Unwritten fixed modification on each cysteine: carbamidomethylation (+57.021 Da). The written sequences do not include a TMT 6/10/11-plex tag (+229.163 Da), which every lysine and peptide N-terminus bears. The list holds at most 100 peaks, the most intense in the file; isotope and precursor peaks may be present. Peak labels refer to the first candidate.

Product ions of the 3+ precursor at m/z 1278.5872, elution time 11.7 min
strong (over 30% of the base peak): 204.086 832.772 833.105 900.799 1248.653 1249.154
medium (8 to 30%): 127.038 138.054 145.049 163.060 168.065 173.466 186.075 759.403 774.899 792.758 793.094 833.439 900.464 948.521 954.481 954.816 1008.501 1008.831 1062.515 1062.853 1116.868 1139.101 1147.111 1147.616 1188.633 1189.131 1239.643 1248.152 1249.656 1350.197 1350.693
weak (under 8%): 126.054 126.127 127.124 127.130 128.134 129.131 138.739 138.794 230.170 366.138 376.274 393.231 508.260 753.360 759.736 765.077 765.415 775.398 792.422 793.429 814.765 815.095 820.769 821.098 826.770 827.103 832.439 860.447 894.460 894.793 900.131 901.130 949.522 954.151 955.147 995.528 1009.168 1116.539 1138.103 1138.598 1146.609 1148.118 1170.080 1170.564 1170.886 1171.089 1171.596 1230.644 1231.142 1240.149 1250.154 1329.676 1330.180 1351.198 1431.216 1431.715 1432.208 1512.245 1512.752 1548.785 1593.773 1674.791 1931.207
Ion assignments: 376.27: y1 +K, 393.23: b1 +Y, 508.26: b2 +D, 753.36: b5 +SSA, 1548.79: b10, 774.90: b10^2, 138.05: oxonium HexNAc fragment, 168.07: oxonium HexNAc-2H2O, 186.08: oxonium HexNAc-H2O, 204.09: oxonium HexNAc, 366.14: oxonium HexHexNAc, 765.08: Y0^3, 832.77: Y1^3, 954.48: Y3^3, 1008.50: Y4^3, 1062.52: Y5^3, 1147.11: Y0^2, 1248.65: Y1^2, 1350.20: Y2^2, 1431.22: Y3^2, 1512.25: Y4^2, 230.17: intact tag, 126.13: reporter, 127.12: reporter, 127.13: reporter, 128.13: reporter, 129.13: reporter, 765.42: Y0^3 13C, 775.40: b10^2 13C, 833.11: Y1^3 13C, 833.44: Y1^3 13C2, 954.82: Y3^3 13C, 955.15: Y3^3 13C2, 1008.83: Y4^3 13C, 1009.17: Y4^3 13C2, 1062.85: Y5^3 13C, 1147.62: Y0^2 13C, 1148.12: Y0^2 13C2, 1249.15: Y1^2 13C, 1249.66: Y1^2 13C2, 1250.15: Y1^2 13C3, 1350.69: Y2^2 13C, 1351.20: Y2^2 13C2, 1431.72: Y3^2 13C, 1432.21: Y3^2 13C2, 1512.75: Y4^2 13C
Leading candidate: YDSSASSTYKPN[Glycan:HexNAc2Hex7]GTK
P(correct): 90%
Intensity explained: 66% | Cleavages seen: 5 of 14 | From protein: Aspartic-type endopeptidase-like protein (CTHT_0016370, G0S288) | Protein's organism: Chaetomium thermophilum | Precursor neutral mass: 3832.740 Da | Order not shown by the fragments: S3-A5, S6-K10, P11-T14

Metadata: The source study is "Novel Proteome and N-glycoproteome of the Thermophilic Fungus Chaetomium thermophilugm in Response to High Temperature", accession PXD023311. Species of origin: Thermochaetoides thermophila. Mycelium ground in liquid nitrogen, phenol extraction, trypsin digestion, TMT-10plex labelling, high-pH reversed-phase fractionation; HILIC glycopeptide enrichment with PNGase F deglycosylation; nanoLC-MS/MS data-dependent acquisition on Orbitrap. Recorded for this sample: strain: CGMCC 3.17990; material: mycelium; medium: CCM medium; time: 3 days growth; temperature: 30, 50 and 55 °C mixed in one TMT set; fraction: 9. Enzyme: trypsin. The mass spectrometer used was Q Exactive Plus, with HCD as the fragmentation method.